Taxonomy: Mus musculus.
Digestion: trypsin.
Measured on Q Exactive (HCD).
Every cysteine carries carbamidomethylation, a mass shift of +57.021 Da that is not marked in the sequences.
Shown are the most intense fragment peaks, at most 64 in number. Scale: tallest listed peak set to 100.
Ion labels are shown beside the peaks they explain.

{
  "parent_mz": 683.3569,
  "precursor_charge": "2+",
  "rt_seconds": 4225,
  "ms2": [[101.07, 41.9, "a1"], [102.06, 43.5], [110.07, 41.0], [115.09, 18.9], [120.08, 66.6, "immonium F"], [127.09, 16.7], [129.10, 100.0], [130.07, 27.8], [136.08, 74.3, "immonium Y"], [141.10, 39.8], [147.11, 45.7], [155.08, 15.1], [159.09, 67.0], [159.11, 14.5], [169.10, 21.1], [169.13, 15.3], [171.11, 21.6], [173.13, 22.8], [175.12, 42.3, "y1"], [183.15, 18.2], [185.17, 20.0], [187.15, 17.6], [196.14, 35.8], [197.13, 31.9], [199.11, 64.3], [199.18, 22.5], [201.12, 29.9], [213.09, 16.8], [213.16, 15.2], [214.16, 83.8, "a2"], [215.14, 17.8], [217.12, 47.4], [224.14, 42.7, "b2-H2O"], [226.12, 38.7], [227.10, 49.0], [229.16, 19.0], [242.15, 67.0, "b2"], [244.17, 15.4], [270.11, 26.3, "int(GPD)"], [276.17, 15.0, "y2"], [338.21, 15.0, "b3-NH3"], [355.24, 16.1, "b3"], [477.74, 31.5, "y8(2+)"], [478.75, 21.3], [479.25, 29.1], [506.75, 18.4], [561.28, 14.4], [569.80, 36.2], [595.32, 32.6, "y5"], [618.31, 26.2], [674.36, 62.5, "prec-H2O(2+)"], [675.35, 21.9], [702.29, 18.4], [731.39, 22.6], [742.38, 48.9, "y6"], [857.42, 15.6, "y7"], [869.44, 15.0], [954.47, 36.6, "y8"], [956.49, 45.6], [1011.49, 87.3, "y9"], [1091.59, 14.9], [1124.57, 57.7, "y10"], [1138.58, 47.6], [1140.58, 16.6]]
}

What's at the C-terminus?
The residue is arginine (R).

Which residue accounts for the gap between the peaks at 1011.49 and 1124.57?
The residue mass of leucine or isoleucine (L/I) is 113.08, which matches the gap of 113.08.

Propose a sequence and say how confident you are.
1. QLLGPDFGYVTR, fairly high